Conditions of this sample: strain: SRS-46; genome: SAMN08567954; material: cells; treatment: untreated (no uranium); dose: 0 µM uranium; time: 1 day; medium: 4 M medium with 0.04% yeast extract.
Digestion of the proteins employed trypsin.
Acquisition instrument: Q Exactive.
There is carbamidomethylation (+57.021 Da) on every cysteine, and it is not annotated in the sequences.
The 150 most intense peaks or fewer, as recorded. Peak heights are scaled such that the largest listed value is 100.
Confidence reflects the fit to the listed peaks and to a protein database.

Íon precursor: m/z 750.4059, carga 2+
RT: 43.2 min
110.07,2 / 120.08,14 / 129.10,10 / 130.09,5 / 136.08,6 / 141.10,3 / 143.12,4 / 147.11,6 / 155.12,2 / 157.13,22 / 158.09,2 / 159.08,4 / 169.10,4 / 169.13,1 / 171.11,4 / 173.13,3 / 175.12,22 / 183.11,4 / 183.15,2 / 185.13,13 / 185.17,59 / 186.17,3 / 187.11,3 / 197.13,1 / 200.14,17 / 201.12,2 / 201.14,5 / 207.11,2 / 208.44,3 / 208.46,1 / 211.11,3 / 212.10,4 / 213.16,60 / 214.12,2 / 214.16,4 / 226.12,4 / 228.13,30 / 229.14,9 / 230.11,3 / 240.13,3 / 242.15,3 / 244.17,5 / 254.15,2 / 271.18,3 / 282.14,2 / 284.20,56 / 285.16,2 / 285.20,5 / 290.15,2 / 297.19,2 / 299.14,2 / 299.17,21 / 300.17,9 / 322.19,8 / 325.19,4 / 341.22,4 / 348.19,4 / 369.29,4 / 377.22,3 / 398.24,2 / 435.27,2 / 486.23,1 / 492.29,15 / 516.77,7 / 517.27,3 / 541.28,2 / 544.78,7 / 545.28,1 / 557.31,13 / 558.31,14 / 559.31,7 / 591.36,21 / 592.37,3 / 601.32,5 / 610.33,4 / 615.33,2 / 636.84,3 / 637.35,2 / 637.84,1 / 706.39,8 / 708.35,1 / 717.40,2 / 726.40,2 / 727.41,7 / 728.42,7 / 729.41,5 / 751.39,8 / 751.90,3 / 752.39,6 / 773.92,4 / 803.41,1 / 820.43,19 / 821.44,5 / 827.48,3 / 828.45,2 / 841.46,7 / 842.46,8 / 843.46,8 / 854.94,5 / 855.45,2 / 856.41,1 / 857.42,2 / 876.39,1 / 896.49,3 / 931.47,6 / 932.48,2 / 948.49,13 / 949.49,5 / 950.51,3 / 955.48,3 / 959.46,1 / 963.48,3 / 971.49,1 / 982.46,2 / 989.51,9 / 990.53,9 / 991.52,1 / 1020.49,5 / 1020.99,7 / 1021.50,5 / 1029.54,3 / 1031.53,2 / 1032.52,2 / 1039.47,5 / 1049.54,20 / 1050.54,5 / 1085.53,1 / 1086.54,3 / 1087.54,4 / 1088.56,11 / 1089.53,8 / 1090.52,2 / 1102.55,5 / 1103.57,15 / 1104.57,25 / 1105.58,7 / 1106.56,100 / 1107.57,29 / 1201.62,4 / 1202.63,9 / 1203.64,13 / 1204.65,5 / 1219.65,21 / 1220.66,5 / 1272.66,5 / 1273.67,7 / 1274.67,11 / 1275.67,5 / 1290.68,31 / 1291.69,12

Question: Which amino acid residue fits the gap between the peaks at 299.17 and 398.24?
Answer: Observed difference: 99.07. Matching residue: valine (V). Residue mass: 99.07.

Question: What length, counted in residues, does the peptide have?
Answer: 14 amino acid residues.

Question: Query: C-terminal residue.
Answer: R (arginine).

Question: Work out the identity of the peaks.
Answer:
175.12: y1 +R
290.15: y2 +D
557.31: y5 +PAV
727.41: y7 +GL
841.46: y8 +N
1102.55: y10 +NF
1201.62: y11 +V
601.32: y11 2+
1272.66: y12 +A
636.84: y12 2+
228.13: b2 +NL
299.17: b3 +A
398.24: b4 +V
158.09: y1-NH3
971.49: y9-NH3
1085.53: y10-NH3
211.11: b2-NH3
282.14: b3-NH3
200.14: a2
271.18: a3
120.08: immonium F
201.14: a2 isotope
229.14: b2 isotope
300.17: b3 isotope
1273.67: y12 isotope

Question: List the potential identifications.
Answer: NLAVNFNGLPAVDR (confidence 99%)

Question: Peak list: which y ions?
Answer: y1, y2, y5, y7, y8, y10, y11 and y12.

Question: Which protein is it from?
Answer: Peptide ABC transporter ATP-binding protein (dppD, A0A0J5WUK3, Burkholderia cepacia), residues 10 to 23; the same sequence is also encoded elsewhere (other genes: 2).

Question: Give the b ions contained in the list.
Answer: b2, b3 and b4.